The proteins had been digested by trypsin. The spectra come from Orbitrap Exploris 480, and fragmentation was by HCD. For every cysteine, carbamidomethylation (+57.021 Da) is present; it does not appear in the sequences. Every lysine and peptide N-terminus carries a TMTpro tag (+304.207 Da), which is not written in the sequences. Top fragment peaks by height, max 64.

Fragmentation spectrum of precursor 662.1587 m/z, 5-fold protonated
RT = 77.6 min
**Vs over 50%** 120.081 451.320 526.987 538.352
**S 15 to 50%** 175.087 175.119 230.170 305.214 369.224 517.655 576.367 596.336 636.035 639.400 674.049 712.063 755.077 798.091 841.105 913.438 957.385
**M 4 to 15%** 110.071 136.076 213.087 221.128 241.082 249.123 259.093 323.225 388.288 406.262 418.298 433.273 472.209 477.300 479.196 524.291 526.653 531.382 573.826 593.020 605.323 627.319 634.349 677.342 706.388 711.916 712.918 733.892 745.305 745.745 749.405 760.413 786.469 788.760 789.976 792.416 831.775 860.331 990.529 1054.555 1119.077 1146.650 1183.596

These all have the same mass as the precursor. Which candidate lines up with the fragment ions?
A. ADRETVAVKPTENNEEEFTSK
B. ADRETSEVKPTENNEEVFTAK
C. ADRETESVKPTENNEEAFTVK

Final answer: A, ADRETVAVKPTENNEEEFTSK.

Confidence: 0.99
Peaks accounted for:
120.081: immonium F
221.128: internal FT-CO
241.082: internal EE-H2O
249.123: internal FT
259.093: internal EE
305.214: whole tag
451.320: y1
524.291: b7^2
526.987: b9^3
538.352: y2
573.826: b8^2
593.020: b11^3
636.035: b12^3
639.400: y3
674.049: b13^3
712.063: b14^3
755.077: b15^3
786.469: y4
789.976: b9^2
798.091: b16^3
841.105: b17^3
1146.650: b8